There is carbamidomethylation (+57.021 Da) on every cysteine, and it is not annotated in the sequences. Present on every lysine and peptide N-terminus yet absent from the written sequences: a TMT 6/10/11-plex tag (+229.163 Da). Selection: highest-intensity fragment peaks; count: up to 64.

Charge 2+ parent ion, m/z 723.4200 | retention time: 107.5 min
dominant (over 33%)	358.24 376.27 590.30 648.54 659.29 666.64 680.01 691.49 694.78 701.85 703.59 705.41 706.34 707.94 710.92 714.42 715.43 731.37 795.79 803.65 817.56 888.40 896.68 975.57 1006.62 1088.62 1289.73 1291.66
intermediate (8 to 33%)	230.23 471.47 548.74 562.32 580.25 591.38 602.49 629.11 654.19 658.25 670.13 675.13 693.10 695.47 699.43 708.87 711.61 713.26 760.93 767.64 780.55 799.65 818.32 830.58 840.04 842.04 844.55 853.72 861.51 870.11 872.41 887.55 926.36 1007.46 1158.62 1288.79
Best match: QLMEVSQLLR, firm, 99%
Modifications: only the fixed ones; Molecular formula: C60[13C]4H113N16[15N]O18S; Monoisotopic mass: 1444.8275 Da; Bond coverage: 6 of 9; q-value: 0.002; Protein: Centrobin (CNTROB, Q8N137); Protein positions: 803-812; Order taken from the database: S6-L8, L9-R10
Marked peaks: parent-H2O²⁺ (714.42); y9 (1088.62); b4 (731.37); y6 (715.43); y8 (975.57); b1 (358.24); b8 (1158.62); y7 (844.55); b5 (830.58); b2 (471.47); b3 (602.49); b4-H2O (713.26)

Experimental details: Taxonomy: Homo sapiens. Sample conditions: fraction: 18. Proteins were digested with trypsin. The instrument was Orbitrap Fusion Lumos, and the fragmentation method was CID. Fragment m/z values are accurate only to about 0.5.